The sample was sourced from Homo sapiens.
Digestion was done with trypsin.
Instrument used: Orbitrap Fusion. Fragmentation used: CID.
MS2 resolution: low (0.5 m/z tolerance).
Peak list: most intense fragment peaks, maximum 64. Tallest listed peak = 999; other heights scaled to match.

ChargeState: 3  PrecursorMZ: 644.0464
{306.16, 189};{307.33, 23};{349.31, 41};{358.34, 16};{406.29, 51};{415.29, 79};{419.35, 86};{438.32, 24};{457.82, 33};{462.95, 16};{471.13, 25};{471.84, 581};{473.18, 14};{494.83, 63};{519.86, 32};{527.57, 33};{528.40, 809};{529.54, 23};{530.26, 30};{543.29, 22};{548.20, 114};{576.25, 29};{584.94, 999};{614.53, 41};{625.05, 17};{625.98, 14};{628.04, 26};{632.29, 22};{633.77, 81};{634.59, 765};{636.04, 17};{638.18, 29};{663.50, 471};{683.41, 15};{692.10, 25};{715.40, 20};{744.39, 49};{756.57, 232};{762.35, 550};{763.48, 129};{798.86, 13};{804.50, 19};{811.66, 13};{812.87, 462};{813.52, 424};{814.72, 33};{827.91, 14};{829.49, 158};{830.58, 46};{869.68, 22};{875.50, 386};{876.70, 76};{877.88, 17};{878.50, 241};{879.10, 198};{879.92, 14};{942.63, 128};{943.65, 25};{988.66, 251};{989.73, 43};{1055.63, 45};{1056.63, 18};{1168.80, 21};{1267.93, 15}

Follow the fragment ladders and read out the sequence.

In neutral form, the 3+ precursor at m/z 644.0464 has a mass of 1929.117 Da.

y series, C-terminal end first, starting from the mass of water plus a proton (19.018):
y2 306.16: +287.14 = a gap that fits M + R, or T + W (order open)
y3 419.35: +113.19 = L/I
y4 548.20: +128.85 = E
y5 663.50: +115.30 = D
y6 762.35: +98.85 = V
y7 875.50: +113.15 = L/I
y8 988.66: +113.16 = L/I
Whole peptide (MH+) minus the last y ion: 941.46 = an unresolved gap

b series, N-terminal end first, starting from the mass of a proton (1.007):
b(n) 543.29: +542.28 = an unresolved gap
b(n) 614.53: +71.24 = A
b(n) 715.40: +100.87 = T
b(n) 829.49: +114.09 = N
b(n) 942.63: +113.14 = L/I
b(n) 1055.63: +113.00 = L/I
b(n) 1168.80: +113.17 = L/I
b(n) 1267.93: +99.13 = V

Together the steps give [542.28]ATNLLLVDEL[287.14], with each open stretch written as its mass. Leu and Ile weigh the same, so both are written L.

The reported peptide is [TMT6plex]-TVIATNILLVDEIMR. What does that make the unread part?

542.28 Da is [TMT6plex]-TVI, whose residues add up to 542.363.
287.14 Da is MR, whose residues add up to 287.142.
Calculated mass 1929.117 Da; observed 1929.117 Da.

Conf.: 99%
What each peak is: 306.16 (y2) | 419.35 (y3) | 438.32 (y7++) | 471.84 (b7++) | 494.83 (y8++) | 528.40 (b8++) | 530.26 (y4-H2O) | 543.29 (b3) | 548.20 (y4) | 584.94 (b9++) | 614.53 (b4) | 634.59 (b10++) | 638.18 (parent-H2O+++) | 663.50 (y5) | 692.10 (b11++) | 715.40 (b5) | 744.39 (y6-H2O) | 756.57 (b12++) | 762.35 (y6) | 763.48 (y6 isotope) | 812.87 (b13++) | 829.49 (b6) | 830.58 (b6 isotope) | 869.68 (b14-H2O++) | 875.50 (y7) | 876.70 (y7 isotope) | 878.50 (b14++) | 942.63 (b7) | 943.65 (b7 isotope) | 988.66 (y8) | 989.73 (y8 isotope) | 1055.63 (b8) | 1056.63 (b8 isotope) | 1168.80 (b9) | 1267.93 (b10)